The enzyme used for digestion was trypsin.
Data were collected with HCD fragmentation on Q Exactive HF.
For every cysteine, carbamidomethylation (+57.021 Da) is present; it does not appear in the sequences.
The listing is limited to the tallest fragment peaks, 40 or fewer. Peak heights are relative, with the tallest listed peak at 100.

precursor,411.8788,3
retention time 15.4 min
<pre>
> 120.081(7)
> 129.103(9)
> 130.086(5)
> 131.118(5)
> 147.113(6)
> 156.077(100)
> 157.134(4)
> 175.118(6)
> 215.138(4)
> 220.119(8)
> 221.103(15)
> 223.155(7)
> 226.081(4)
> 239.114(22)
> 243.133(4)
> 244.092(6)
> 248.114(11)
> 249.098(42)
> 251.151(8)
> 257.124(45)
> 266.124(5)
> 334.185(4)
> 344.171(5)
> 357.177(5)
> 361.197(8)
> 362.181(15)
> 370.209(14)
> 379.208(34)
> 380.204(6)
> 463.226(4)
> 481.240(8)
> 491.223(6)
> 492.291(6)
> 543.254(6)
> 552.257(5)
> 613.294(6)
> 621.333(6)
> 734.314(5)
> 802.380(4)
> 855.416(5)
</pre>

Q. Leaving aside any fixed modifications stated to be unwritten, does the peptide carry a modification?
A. None.

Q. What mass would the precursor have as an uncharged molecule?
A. In daltons, 1232.615, from (m/z − 1.00728) × 3.

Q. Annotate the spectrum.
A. 156.077 is y1; 215.138 is internal-LT; 223.155 is internal-HL-CO; 226.081 is internal-EN-H2O; 239.114 is y2-H2O; 243.133 is internal-LE; 244.092 is internal-EN; 251.151 is internal-HL; 257.124 is y2; 266.124 is internal-QH; 357.177 is internal-LEN; 361.197 is b3-H2O; 362.181 is b3-NH3; 370.209 is y3; 379.208 is b3; 481.240 is y4-H2O; 492.291 is b4; 552.257 is y9-NH3 2+; 613.294 is y5; 621.333 is b5; 855.416 is y7

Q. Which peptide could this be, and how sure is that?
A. {"LQHLENELTH": "near certain"}

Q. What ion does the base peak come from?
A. m/z 156.077 corresponds to y1, i.e. the last residue (H), charge 1+.

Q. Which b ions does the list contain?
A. b3, b4 and b5.

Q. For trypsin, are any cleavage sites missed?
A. There are none.

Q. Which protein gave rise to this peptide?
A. Alpha-1-antitrypsin (SERPINA1, P01009), residues 284 to 293.